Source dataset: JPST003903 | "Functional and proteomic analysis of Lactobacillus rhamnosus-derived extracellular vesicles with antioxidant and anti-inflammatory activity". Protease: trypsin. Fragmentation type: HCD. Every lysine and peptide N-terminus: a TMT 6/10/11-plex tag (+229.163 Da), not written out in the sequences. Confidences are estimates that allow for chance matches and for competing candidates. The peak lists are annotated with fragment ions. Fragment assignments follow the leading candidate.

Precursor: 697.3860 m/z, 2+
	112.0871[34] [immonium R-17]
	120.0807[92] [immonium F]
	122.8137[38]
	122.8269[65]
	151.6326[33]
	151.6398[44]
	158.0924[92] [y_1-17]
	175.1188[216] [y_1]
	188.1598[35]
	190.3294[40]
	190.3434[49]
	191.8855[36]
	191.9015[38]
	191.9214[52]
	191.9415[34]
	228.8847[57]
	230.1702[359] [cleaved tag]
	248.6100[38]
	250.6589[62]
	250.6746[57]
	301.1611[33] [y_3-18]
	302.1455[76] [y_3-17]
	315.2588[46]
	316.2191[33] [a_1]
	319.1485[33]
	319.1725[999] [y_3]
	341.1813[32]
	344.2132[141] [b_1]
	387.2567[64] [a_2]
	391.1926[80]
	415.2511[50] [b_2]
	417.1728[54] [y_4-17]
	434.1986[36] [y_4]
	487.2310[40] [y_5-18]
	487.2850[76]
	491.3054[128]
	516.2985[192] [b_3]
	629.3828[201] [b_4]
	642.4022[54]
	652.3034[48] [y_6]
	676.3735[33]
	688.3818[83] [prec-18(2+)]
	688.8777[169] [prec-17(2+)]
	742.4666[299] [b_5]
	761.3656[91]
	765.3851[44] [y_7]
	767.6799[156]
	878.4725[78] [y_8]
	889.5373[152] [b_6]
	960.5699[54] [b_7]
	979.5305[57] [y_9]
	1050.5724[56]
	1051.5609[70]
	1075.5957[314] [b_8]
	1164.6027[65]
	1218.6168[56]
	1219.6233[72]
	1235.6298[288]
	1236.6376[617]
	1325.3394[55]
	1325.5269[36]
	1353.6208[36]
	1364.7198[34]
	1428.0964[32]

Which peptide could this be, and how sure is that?
NATLLFADGSR
Est. probability: 99%
Alternatives: none in contention